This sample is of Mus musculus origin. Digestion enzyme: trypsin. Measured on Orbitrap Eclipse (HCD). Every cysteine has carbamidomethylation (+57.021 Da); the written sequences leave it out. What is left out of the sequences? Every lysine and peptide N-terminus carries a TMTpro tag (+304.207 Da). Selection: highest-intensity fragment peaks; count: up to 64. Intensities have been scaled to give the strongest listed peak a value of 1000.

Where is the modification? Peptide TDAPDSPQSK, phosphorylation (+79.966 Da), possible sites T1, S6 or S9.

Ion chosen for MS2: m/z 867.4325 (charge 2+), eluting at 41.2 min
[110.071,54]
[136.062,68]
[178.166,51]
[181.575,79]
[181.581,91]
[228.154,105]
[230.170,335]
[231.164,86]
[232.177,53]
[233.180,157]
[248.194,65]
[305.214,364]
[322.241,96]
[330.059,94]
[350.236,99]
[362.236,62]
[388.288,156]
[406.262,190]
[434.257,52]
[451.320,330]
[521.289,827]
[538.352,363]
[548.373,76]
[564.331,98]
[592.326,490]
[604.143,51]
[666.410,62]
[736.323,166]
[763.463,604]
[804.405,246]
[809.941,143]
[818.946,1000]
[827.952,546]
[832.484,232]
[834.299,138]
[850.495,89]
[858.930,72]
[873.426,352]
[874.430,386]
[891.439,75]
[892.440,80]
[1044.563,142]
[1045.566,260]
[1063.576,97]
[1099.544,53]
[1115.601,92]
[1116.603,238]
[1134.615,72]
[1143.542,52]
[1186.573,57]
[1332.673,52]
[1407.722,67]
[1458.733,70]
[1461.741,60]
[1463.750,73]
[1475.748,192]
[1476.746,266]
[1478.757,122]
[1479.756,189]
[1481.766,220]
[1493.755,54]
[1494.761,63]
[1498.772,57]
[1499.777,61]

It sits on S6: TDAPDS(ph)PQSK. Compatible with y2 at 538.352, y3 at 666.410 and y4 at 763.463: S6. Not compatible: S9. Checked against b2 at 521.289, b3 at 592.326 and b5 at 804.405: S6 fits, no fit for T1.

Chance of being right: 99%
Assigned peaks: whole tag 305.214; b1 406.262; y1 451.320; b2 521.289; y2 538.352; a3 564.331; b3 592.326; y3 666.410; y4 763.463; b5 804.405; y5-98 832.484; b6-98 873.426; b6-98 13C 874.430; y7-98 1044.563; y8-98 1115.601